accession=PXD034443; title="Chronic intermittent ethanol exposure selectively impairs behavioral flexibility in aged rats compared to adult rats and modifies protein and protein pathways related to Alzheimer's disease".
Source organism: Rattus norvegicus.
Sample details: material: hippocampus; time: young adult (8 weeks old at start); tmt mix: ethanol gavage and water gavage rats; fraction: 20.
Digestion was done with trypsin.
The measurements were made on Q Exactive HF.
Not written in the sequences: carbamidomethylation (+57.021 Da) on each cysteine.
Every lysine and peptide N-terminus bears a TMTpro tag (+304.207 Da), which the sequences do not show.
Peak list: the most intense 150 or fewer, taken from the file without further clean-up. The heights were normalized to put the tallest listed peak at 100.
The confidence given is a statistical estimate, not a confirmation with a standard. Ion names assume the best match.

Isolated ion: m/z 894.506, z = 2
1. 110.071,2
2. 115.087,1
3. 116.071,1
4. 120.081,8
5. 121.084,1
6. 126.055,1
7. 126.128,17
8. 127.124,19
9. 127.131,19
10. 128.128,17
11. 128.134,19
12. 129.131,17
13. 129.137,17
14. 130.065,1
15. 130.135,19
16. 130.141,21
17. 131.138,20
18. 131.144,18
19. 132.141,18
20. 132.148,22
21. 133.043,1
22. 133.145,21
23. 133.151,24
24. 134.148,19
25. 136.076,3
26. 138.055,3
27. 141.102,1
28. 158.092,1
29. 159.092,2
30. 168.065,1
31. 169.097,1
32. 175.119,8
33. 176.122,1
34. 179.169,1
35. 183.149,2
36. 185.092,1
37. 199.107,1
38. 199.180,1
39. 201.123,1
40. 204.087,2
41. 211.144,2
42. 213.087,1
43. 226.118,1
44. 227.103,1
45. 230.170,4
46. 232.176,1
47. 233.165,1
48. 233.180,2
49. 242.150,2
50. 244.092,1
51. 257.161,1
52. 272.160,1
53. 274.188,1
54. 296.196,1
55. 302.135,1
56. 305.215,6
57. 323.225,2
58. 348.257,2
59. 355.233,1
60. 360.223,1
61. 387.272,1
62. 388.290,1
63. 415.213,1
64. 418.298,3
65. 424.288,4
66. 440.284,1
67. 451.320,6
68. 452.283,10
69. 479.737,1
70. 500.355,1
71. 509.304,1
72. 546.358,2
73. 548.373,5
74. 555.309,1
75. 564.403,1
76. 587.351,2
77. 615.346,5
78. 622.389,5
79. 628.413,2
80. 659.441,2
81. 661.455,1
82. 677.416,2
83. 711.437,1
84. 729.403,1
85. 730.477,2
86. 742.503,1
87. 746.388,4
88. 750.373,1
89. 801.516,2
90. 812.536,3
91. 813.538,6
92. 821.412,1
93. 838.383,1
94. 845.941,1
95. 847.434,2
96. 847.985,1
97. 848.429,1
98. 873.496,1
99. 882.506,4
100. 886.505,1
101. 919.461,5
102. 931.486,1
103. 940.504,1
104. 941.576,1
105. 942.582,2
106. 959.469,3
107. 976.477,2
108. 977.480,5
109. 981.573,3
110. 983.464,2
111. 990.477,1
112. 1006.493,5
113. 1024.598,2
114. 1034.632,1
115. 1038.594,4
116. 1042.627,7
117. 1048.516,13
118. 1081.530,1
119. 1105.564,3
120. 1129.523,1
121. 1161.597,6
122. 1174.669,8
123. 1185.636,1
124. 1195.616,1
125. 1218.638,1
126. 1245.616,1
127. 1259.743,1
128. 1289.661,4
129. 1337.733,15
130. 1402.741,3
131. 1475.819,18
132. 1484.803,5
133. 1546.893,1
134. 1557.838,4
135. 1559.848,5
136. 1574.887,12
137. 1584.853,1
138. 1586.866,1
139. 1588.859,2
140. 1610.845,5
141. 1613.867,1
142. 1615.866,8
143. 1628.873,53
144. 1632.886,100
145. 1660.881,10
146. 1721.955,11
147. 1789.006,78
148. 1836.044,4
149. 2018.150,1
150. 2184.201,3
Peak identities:
  175.12 y1
  274.19 y2
  387.27 y3
  500.36 y4
  628.41 y5
  812.54 y7
  941.58 y8
  1042.63 y9
  452.28 b1
  615.35 b2
  746.39 b3
  847.43 b4
  976.48 b5
  158.09 y1-NH3
  257.16 y2-NH3
  424.29 a1
  587.35 a2
  120.08 imm. F
  136.08 imm. Y
  305.22 tag ion
  126.13 reporter ion
  127.12 reporter ion
  127.13 reporter ion
  128.13 reporter ion
  128.13 reporter ion
  129.13 reporter ion
  129.14 reporter ion
  130.14 reporter ion
  130.14 reporter ion
  131.14 reporter ion
  131.14 reporter ion
  132.14 reporter ion
  132.15 reporter ion
  133.15 reporter ion
  133.15 reporter ion
  134.15 reporter ion
  121.08 imm. F iso1
  176.12 y1 iso1
Candidates: {"FYMTEAIQLIVR": "90%"}
Modified residues: only the fixed ones; Molecular formula: C77[13C]7H135N17[15N]2O21S; Explained intensity: 42%; Cleavages seen: 10 of 11; From protein: Phosphoglucomutase-1 (Pgm1, P38652); Species: Rattus norvegicus; Order not shown by the fragments: A6-I7